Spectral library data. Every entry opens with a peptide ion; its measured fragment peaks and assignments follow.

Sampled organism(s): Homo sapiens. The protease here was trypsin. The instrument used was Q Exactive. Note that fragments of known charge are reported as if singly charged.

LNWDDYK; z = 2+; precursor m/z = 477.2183
143.117=11 / 147.111=66 (y1) / 150.058=33 / 156.076=30 / 159.091=57 (Imm-W) / 170.060=15
171.112=59 / 173.128=119 / 175.086=14 / 175.118=122 / 183.111=75 / 187.143=256
201.122=61 / 211.107=28 (b2-NH3) / 215.138=259 / 223.063=17 / 225.043=19 / 228.133=62 (b2)
232.138=19 / 239.093=25 / 263.140=360 / 267.114=53 / 269.128=27 / 269.158=19
288.202=69 / 299.060=35 / 301.125=18 / 310.174=168 (y2) / 328.222=17 / 333.186=79
336.125=30 / 340.198=14 / 368.191=27 / 392.666=36 / 399.233=124 / 410.150=24
417.243=32 / 421.178=24 / 425.204=68 (y3) / 427.160=24 / 431.163=53 / 434.168=77
439.677=113 / 446.270=158 / 455.690=61 / 480.116=36 / 514.160=22 / 531.180=28
538.200=27 / 540.230=36 (y4) / 545.344=24 / 559.217=18 / 653.032=18 / 667.241=22
667.342=31 / 726.306=185 (y5) / 736.368=23 / 823.331=77 / 839.419=19 / 840.347=169 (y6)
841.331=26 / 879.327=139 / 896.352=999
How sure: 90%

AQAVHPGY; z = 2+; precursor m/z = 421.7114
147.112=26 / 148.113=17 / 155.081=167 (int. PG) / 166.049=221 / 172.108=19 (a2) / 173.133=29
175.118=94 / 182.080=34 (y1) / 183.076=371 (b2-NH3) / 200.102=448 (b2) / 209.139=27 (int. VH-CO) / 235.118=115 (int. HP)
237.133=45 (int. VH) / 239.102=40 (y2) / 241.370=18 / 264.179=28 / 271.139=94 (b3) / 274.129=44
290.160=264 / 308.171=999 (int. AVH) / 336.155=873 (y3) / 390.723=45 / 391.209=149 (int. VHPG) / 404.688=37
412.729=29 / 418.220=47 / 419.200=170 / 455.202=162 (y4-H2O) / 458.250=38 / 462.246=30
473.215=269 (y4) / 572.280=41 (y5) / 573.279=91 / 585.300=29 / 636.758=27 / 643.317=822 (y6)
699.347=48 / 704.643=26 / 753.367=183 / 754.349=506 (y7-NH3) / 841.473=906
How sure: 99%